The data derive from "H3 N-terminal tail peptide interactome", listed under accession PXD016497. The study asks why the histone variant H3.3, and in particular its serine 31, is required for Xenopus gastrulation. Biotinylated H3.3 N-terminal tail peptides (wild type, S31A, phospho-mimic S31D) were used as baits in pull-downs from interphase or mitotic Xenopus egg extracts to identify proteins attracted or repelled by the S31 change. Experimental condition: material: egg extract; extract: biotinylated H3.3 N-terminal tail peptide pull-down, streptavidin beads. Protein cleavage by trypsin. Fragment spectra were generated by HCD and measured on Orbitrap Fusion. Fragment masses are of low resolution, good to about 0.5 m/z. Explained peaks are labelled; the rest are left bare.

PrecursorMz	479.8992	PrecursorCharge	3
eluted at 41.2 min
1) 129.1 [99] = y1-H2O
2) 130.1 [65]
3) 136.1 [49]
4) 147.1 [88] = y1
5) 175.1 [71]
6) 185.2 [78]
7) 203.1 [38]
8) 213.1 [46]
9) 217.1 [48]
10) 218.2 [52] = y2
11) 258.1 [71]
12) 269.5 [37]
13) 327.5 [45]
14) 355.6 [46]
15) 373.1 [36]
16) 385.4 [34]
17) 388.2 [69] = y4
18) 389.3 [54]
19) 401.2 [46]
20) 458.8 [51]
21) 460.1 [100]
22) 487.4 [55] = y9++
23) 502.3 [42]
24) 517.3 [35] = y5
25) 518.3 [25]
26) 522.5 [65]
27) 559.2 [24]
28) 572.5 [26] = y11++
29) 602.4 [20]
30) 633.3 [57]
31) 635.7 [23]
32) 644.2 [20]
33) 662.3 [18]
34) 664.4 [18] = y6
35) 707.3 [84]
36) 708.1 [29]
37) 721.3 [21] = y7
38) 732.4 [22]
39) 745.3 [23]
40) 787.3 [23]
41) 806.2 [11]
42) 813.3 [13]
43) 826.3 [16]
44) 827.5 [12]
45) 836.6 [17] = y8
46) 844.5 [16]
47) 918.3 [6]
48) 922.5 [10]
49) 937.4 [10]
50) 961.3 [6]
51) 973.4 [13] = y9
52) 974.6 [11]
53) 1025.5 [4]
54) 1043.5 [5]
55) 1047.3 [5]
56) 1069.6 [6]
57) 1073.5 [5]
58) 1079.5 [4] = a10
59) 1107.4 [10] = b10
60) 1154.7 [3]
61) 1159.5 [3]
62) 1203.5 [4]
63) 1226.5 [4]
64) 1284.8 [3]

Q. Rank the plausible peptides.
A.
1. M[+15.9949]FAVHDGFEGLAK (prob. 99%)

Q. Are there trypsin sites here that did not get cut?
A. No site was missed.